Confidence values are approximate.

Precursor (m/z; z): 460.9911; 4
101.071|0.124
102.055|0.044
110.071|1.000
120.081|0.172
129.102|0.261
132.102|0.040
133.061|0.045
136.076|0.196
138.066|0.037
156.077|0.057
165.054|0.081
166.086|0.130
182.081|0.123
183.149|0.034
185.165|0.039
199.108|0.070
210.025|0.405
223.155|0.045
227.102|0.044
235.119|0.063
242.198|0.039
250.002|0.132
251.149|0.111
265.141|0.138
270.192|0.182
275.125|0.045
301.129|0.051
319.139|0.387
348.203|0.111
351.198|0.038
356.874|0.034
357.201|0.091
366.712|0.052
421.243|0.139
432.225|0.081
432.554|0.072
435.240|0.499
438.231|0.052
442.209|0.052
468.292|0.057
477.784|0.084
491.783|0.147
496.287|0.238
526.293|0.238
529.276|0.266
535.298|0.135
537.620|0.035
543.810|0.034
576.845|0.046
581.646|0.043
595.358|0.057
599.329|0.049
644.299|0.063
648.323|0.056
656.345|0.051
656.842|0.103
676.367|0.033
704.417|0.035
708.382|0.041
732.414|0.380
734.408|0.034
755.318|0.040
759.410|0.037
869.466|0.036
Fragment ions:
- 182.08: y1 +Y
- 319.14: y2 +H
- 432.23: y3 +L
- 529.28: y4 +P
- 265.14: y4^2
- 644.30: y5 +D
- 270.19: b2 +RI
- 496.29: b4 +PE
- 595.36: b5 +V
- 732.41: b6 +H
- 366.71: b6^2
- 869.47: b7 +H
- 435.24: b7^2
- 491.78: b8^2 +I
- 535.30: b9^2 +S
- 357.20: b9^3
- 599.33: b10^2 +Q
- 656.84: b11^2 +D
- 438.23: b11^3
- 301.13: y2-H2O
- 526.29: b9-H2O^2
- 648.32: b11-NH3^2
- 242.20: a2
- 468.29: a4
- 704.42: a6
- 199.11: internal-PE-CO
- 223.16: internal-HI-CO
- 227.10: internal-PE
- 251.15: internal-HI
- 275.13: internal-HH
- 348.20: internal-PLH
- 101.07: imm Q
- 102.06: imm E
- 110.07: imm H
- 136.08: imm Y
Best match: RIPEVHHISQDPLHY 99%
Calculated mass: 1839.9380 Da
Backbone bonds with an ion: 12 of 14
Protein's organism: Homo sapiens
Observed mass: 1839.935 Da
Specificity: one end was not made by the enzyme
Order not fixed by the main ion series: R1-I2, P3-E4

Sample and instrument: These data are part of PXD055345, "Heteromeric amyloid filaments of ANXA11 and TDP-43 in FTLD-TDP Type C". This sample is of Homo sapiens origin. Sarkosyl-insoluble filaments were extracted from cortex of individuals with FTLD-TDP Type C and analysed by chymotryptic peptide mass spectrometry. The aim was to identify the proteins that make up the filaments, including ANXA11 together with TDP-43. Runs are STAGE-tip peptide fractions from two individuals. The proteins were cleaved with chymotrypsin. Recorded with HCD fragmentation (instrument: Q Exactive Plus).